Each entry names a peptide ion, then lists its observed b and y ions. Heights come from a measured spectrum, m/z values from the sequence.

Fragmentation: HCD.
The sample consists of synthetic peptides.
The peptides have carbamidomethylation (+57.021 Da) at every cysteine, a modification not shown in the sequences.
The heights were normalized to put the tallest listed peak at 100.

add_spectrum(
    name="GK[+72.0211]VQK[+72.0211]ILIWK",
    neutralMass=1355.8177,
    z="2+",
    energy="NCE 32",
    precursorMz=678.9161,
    peakList={258.145: (100, "b2"), 333.192: (46, "y2"), 1099.687: (29, "y8"), 357.213: (27, "b3"), 147.113: (22, "y1"), 1000.619: (21, "y7"), 872.560: (21, "y6"), 446.276: (20, "y3"), 559.360: (19, "y4"), 672.444: (15, "y5"), 685.388: (9, "b5"), 911.556: (7, "b7"), 550.347: (4, "y8^2+"), 1024.640: (4, "b8"), 798.472: (3, "b6"), 485.272: (2, "b4"), 500.813: (2, "y7^2+"), 343.198: (2, "b5^2+")}
)

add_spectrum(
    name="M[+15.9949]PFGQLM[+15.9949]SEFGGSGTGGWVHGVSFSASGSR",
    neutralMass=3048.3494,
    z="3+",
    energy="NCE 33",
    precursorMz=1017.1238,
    peakList={954.464: (100, "y10"), 1091.523: (80, "y11"), 175.119: (47, "y1"), 798.374: (44, "y8"), 1190.591: (33, "y12"), 1063.488: (28, "y22^2+"), 897.442: (27, "y9"), 546.265: (27, "y11^2+"), 998.967: (20, "y21^2+"), 925.432: (19, "y20^2+"), 392.164: (17, "b3"), 1329.604: (17, "y27^2+"), 245.095: (14, "b2"), 1107.004: (14, "y23^2+"), 690.328: (14, "b6"), 564.274: (13, "y6"), 824.895: (11, "y17^2+")}
)

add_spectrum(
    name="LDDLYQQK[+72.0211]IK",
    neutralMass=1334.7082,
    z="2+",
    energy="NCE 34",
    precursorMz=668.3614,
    peakList={344.145: (100, "b3"), 879.493: (71, "y6"), 229.118: (40, "b2"), 147.113: (34, "y1"), 460.313: (26, "y3"), 716.430: (26, "y5"), 1222.631: (26, "y9"), 1107.604: (24, "y8"), 588.372: (22, "y4"), 992.578: (15, "y7"), 620.293: (13, "b5"), 260.197: (11, "y2"), 457.229: (10, "b4"), 440.250: (4, "y6^2+")}
)

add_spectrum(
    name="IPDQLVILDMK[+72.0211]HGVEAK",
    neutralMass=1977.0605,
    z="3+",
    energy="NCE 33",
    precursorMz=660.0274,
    peakList={454.230: (100, "b4"), 1199.609: (87, "y10"), 1086.525: (82, "y9"), 640.341: (81, "y6"), 218.150: (71, "y2"), 1312.693: (61, "y11"), 503.282: (59, "y5"), 147.113: (53, "y1"), 666.382: (52, "b6"), 656.850: (51, "y11^2+"), 706.384: (45, "y12^2+"), 600.308: (39, "y10^2+"), 971.498: (39, "y8"), 840.457: (35, "y7"), 1411.761: (27, "y12"), 543.766: (22, "y9^2+"), 320.674: (21, "y6^2+"), 486.253: (21, "y8^2+"), 779.466: (21, "b7"), 347.193: (20, "y3"), 762.926: (20, "y13^2+"), 826.956: (17, "y14^2+"), 567.314: (15, "b5"), 211.144: (13, "b2"), 326.171: (10, "b3"), 446.261: (10, "y4"), 932.995: (10, "y16^2+"), 420.732: (7, "y7^2+"), 1007.577: (7, "b9"), 669.870: (5, "b11^2+"), 816.445: (5, "b14^2+"), 892.550: (5, "b8"), 1524.845: (4, "y13")}
)

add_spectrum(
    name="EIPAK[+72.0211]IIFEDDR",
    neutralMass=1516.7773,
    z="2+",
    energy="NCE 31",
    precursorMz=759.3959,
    peakList={638.333: (100, "y10^2+"), 794.368: (97, "y6"), 907.452: (75, "y7"), 1275.658: (70, "y10"), 681.284: (70, "y5"), 290.146: (63, "y2"), 175.119: (49, "y1"), 1107.568: (36, "y8"), 1178.605: (27, "y9"), 405.173: (21, "y3"), 243.134: (19, "b2"), 534.215: (16, "y4"), 554.288: (9, "y8^2+"), 611.340: (9, "b5"), 411.224: (7, "b4"), 724.424: (7, "b6"), 340.187: (5, "b3"), 694.875: (1, "y11^2+"), 984.576: (1, "b8"), 837.508: (1, "b7"), 1388.742: (1, "y11"), 1228.646: (1, "b10")}
)

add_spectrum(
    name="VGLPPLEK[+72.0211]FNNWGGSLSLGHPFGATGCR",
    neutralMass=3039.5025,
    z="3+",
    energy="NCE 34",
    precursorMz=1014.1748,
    peakList={1059.479: (100, "y10"), 1289.119: (84, "y23^2+"), 175.119: (63, "y1"), 530.243: (34, "y10^2+"), 1573.754: (33, "y16"), 157.097: (31, "b2"), 270.181: (30, "b3"), 367.234: (24, "b4"), 706.413: (18, "b7"), 621.277: (16, "y6"), 787.381: (15, "y16^2+"), 392.171: (10, "y3")}
)

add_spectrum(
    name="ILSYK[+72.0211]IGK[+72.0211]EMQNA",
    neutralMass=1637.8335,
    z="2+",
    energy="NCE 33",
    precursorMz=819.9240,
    peakList={677.387: (100, "b5"), 314.207: (84, "b3"), 477.271: (81, "b4"), 204.098: (69, "y2"), 227.175: (67, "b2"), 790.471: (38, "b6"), 1176.651: (33, "b9"), 332.156: (26, "y3"), 463.197: (17, "y4"), 1047.609: (14, "b8"), 847.492: (13, "b7"), 849.377: (6, "y7"), 524.308: (5, "b8^2+"), 962.461: (5, "y8")}
)

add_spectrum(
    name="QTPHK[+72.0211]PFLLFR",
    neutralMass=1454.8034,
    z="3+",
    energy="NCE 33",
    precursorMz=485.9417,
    peakList={792.477: (100, "y6"), 435.271: (69, "y3"), 548.355: (60, "y4"), 175.119: (33, "y1"), 695.424: (30, "y5"), 322.187: (23, "y2"), 992.593: (15, "y7"), 464.225: (14, "b4"), 565.329: (9, "y8^2+"), 396.742: (7, "y6^2+"), 613.856: (5, "y9^2+"), 230.114: (5, "b2"), 1129.652: (3, "y8"), 496.800: (3, "y7^2+"), 218.139: (2, "y3^2+")}
)

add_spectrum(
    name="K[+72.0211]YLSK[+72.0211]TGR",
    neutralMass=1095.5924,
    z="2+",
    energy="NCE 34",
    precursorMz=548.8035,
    peakList={733.420: (100, "y6"), 620.336: (50, "y5"), 896.484: (37, "y7"), 364.187: (20, "b2"), 175.119: (11, "y1"), 533.304: (9, "y4"), 477.271: (9, "b3"), 333.188: (8, "y3"), 232.140: (3, "y2"), 564.303: (1, "b4"), 310.672: (1, "y5^2+")}
)